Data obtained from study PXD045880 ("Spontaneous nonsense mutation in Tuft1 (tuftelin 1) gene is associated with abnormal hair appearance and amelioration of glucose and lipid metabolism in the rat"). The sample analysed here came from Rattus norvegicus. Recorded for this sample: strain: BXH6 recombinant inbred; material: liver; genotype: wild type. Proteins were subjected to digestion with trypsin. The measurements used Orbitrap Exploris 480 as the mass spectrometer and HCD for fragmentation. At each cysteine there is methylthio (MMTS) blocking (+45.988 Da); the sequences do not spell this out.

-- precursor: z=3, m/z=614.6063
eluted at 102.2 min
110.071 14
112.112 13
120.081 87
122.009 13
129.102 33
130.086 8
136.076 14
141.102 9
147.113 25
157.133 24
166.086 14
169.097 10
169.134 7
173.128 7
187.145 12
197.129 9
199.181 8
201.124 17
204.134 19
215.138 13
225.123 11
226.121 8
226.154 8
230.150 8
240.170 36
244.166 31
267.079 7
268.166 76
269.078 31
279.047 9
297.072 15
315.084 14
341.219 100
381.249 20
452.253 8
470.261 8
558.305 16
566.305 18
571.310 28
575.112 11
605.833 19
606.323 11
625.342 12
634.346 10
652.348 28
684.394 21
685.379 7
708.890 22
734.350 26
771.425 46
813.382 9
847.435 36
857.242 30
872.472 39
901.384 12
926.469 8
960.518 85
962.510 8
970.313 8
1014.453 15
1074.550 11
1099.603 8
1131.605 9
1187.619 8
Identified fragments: 120.081 [imm F]; 129.102 [y1-H2O]; 130.086 [y1-NH3]; 141.102 [internal PA-CO]; 147.113 [y1]; 169.097 [internal PA]; 173.128 [internal SL-CO]; 187.145 [internal LT-CO]; 197.129 [internal LT-H2O]; 201.124 [internal SL]; 215.138 [internal LT]; 226.121 [internal PAG]; 226.154 [y2-H2O]; 244.166 [y2]; 269.078 [a2]; 279.047 [internal CE]; 297.072 [b2]; 341.219 [y3]; 452.253 [y4-H2O]; 470.261 [y4]; 571.310 [y5]; 575.112 [b4]; 625.342 [y13-H2O 2+]; 634.346 [y13 2+]; 684.394 [y6]; 771.425 [y7]; 857.242 [b8]; 872.472 [y8]; 1099.603 [y11]
Putative IDs:
- FCCEPAGGLTSLTEPPK 99%
Chemical formula: C78H124N18O25S4 | Error: +5.6 ppm | Explained intensity: 50% | Cleavages seen: 12 of 16 | Protein match: NADH dehydrogenase [ubiquinone] flavoprotein 2, mitochondrial (Ndufv2, P19234) | Location: 222-238 | Species: Rattus norvegicus | Precursor neutral mass: 1840.797 Da